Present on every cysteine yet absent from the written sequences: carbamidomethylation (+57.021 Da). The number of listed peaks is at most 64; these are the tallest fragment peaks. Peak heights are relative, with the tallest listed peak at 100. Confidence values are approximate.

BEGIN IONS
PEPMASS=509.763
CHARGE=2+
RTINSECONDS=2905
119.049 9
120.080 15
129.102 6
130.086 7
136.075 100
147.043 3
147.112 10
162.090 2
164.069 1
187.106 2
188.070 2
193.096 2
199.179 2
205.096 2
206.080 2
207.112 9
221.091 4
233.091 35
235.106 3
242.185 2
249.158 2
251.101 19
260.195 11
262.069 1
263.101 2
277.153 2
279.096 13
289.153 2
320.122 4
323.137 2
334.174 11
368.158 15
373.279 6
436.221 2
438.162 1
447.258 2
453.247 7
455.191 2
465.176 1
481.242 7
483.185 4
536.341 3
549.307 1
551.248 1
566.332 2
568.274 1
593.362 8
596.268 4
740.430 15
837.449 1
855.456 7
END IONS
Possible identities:
1. YDFGYLIK, 99%
Molecular formula: C51H71N9O13
Matched intensity: 75%
From protein: CCR4-NOT transcription complex subunit 7 (CNOT7, Q9UIV1)
Position in protein: 160-167
Observed mass: 1017.511 Da
Residues whose order the peaks leave open: none
What each peak is: immonium F 120.080; y1-H2O 129.102; y1-NH3 130.086; immonium Y 136.075; y1 147.112; int GY-CO 193.096; int FG 205.096; int GY 221.091; int DF-CO 235.106; y2-H2O 242.185; int YL-CO 249.158; a2 251.101; y2 260.195; int DF 263.101; int YL 277.153; b2 279.096; int DFG 320.122; int GYL 334.174; int FGY 368.158; y3 373.279; int GYLI 447.258; a4 455.191; b4-H2O 465.176; int FGYL 481.242; b4 483.185; y4 536.341; y5 593.362; y6 740.430; y7-H2O 837.449; y7 855.456

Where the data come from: Origin (species): Homo sapiens. MS2 fragmentation method: HCD.